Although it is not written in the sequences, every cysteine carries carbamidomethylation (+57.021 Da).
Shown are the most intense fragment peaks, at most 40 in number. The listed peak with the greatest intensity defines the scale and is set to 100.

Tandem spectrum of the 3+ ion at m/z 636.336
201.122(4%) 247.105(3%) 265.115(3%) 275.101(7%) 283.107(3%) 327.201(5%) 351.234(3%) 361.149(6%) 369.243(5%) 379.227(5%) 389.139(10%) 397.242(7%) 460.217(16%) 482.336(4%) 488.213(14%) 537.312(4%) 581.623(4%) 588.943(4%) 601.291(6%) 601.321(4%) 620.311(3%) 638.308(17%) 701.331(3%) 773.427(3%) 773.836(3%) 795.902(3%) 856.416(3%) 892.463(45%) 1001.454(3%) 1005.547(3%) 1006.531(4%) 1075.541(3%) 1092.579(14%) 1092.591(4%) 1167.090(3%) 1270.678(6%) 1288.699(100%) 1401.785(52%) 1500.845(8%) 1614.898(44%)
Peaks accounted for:
| m/z | ion |
|---|---|
| 892.463 | y7 |
| 1005.547 | y8 |
| 1092.579 | y9 |
| 1288.699 | y11 |
| 1401.785 | y12 |
| 1500.845 | y13 |
| 1614.898 | y15 |
| 1270.678 | y11-H2O |
| 275.101 | b2-H2O |
| 488.213 | b5-H2O |
| 265.115 | a2 |
| 201.122 | internal SL |
| 327.201 | internal GGVL |
| 397.242 | internal LPVS |
Top candidate: EYGGVLPVSLPEEHRPK (0.90)
Theoretical neutral mass: 1905.9949 Da; Share of listed intensity explained: 71%; From protein: Sperm-associated microtubule inner protein 4 (Spmip4, Q9D5Y0); Observed mass: 1905.986 Da; Order not fixed by the main ion series: E1-Y2, P7-V8, P11-K17

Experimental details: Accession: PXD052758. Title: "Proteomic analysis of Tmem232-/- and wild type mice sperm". Derived from Mus musculus. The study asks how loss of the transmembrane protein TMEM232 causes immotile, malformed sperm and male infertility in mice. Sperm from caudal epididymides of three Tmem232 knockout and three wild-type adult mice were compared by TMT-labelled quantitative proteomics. Conditions of this sample: material: sperm from caudal epididymis; time: 8 weeks old; multiplexed genotypes: Tmem232 knockout and wild type. Proteolysis was carried out with trypsin. The data come from timsTOF Pro. Processing: isotope clusters collapsed and converted to charge 1; other peaks left as measured.